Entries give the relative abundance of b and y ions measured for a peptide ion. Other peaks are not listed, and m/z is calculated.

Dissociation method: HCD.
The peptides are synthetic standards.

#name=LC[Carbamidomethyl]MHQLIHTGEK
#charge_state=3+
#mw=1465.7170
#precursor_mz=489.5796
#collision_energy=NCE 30
mass/charge    rel. int. %    assignment
============================================
147.113        12             y1
274.122        29             b2
276.155        2              y2
286.145        12             y5^2
333.177        13             y3
335.644        10             b5^2
342.687        3              y6^2
392.186        4              b6^2
399.229        1              y7^2
405.162        2              b3
434.225        30             y4
463.259        3              y8^2
517.257        7              b8^2
531.788        60             y9^2
542.221        7              b4
567.781        3              b9^2
571.283        43             y5
596.292        4              b10^2
597.308        56             y10^2
660.813        12             b11^2
670.280        22             b5
677.324        100            y11^2
684.367        19             y6
783.364        27             b6
797.452        18             y7
896.448        11             b7
925.510        24             y8
1033.507       1              b8
1062.569       6              y9
$$$$

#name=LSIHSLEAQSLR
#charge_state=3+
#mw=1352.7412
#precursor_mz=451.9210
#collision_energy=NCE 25
mass/charge    rel. int. %    assignment
============================================
175.119        15             y1
188.121        2              y3^2
201.123        19             b2
226.137        1              b4^2
252.150        10             y4^2
269.653        3              b5^2
287.669        12             y5^2
288.203        11             y2
326.195        3              b6^2
352.190        1              y6^2
375.235        100            y3
390.716        18             b7^2
408.732        1              y7^2
426.235        12             b8^2
451.266        9              b4
452.248        10             y8^2
490.264        4              b9^2
503.294        63             y4
520.778        41             y9^2
533.780        1              b10^2
538.298        13             b5
574.331        58             y5
577.320        23             y10^2
620.836        90             y11^2
651.382        9              b6
703.373        20             y6
780.425        26             b7
816.457        5              y7
851.462        12             b8
903.489        15             y8
979.521        1              b9
1040.548       1              y9
1066.553       1              b10
$$$$

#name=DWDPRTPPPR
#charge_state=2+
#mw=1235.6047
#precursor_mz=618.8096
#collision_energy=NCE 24
mass/charge    rel. int. %    assignment
============================================
175.119        1              y1
272.172        1              y2
302.114        1              b2
410.743        100            y7^2
417.140        1              b3
466.277        2              y4
468.257        1              y8^2
483.227        1              b8^2
561.296        17             y9^2
567.325        1              y5
670.294        1              b5
771.342        1              b6
1062.500       1              b9
$$$$

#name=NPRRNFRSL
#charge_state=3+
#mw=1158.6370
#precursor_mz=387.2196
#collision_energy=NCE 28
mass/charge    rel. int. %    assignment
============================================
132.102        42             y1
219.134        49             y2
261.655        14             y4^2
262.656        68             b4^2
319.678        17             b5^2
368.204        20             b3
375.235        49             y3
396.727        57             y6^2
471.262        74             b7^2
522.303        100            y4
523.304        32             y8^2
636.346        63             y5
$$$$

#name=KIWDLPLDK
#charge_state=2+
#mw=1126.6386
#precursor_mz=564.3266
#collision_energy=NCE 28
mass/charge    rel. int. %    assignment
============================================
147.113        10             y1
242.186        12             b2
262.140        13             y2
375.224        2              y3
377.218        1              b6^2
428.266        5              b3
443.737        1              y7^2
472.277        33             y4
500.279        2              y8^2
543.293        13             b4
585.361        28             y5
656.377        12             b5
700.388        17             y6
753.429        1              b6
866.513        7              b7
886.467        100            y7
981.540        11             b8
999.551        38             y8
$$$$

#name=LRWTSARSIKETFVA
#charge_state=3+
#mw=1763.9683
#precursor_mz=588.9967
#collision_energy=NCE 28
mass/charge    rel. int. %    assignment
============================================
189.123        39             y2
270.192        6              b2
436.248        5              b7^2
479.764        4              b8^2
536.307        25             b9^2
557.319        4              b4
561.319        7              y10^2
600.354        30             b10^2
664.875        50             b11^2
715.399        34             b12^2
748.399        5              y13^2
788.933        100            b13^2
838.468        7              b14^2
$$$$

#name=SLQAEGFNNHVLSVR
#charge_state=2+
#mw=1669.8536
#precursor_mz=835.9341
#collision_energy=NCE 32
mass/charge    rel. int. %    assignment
============================================
175.119        51             y1
201.123        34             b2
329.182        65             b3
361.219        53             y3
400.219        47             b4
474.303        78             y4
571.807        35             y10^2
573.372        34             y5
636.328        42             y11^2
671.847        46             y12^2
710.431        42             y6
735.876        33             y13^2
824.474        42             y7
938.517        60             y8
1271.649       78             y11
1342.686       100            y12
1470.745       36             y13
$$$$